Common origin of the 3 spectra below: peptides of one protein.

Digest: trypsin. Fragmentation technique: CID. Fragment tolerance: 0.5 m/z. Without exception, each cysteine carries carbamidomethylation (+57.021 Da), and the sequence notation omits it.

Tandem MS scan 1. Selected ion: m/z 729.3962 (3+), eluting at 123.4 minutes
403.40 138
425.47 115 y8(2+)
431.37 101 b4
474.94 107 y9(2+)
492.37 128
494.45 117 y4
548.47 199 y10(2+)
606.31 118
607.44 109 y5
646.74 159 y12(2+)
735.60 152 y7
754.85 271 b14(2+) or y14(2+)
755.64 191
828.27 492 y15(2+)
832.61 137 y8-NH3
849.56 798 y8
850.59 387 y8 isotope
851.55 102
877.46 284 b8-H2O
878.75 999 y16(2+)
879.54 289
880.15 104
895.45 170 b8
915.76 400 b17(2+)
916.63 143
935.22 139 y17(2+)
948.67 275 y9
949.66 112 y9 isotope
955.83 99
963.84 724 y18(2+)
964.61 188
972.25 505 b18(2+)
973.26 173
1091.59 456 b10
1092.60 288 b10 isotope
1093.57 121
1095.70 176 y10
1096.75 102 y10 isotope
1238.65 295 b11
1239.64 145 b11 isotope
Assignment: YPGLTFESPVFVNGAIHLPK (confident)

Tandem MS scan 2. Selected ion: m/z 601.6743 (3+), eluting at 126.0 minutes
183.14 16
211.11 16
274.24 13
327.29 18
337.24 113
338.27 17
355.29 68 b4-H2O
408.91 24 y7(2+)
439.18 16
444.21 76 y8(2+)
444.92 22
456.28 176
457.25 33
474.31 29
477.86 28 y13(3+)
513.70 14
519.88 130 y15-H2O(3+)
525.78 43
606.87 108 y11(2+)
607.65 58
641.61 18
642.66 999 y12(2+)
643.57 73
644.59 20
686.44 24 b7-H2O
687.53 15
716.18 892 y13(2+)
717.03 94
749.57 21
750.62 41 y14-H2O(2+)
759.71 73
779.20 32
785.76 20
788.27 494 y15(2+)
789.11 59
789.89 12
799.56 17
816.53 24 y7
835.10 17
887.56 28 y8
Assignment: EVGSFALLVAGDLRLDK (confident)

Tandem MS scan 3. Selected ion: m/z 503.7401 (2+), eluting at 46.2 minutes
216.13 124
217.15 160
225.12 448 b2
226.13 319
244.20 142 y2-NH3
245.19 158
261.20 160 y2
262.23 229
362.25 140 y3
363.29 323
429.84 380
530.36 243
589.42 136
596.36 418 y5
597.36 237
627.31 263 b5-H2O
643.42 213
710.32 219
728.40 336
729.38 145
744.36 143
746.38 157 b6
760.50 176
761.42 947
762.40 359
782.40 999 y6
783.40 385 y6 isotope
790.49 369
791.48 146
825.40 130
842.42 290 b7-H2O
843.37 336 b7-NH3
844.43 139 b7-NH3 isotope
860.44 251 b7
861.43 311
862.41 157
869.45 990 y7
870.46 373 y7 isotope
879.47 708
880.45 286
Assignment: HSWSFTNK (confident)

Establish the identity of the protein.
Uncharacterized protein (B9G79_05660, A0A1Z3N6I4, Bdellovibrio bacteriovorus).

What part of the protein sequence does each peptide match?
EVGSFALLVAGDLRLDK (195-211), YPGLTFESPVFVNGAIHLPK (236-255), HSWSFTNK (707-714).

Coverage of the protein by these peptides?
45 of 901 residues, which is 5%.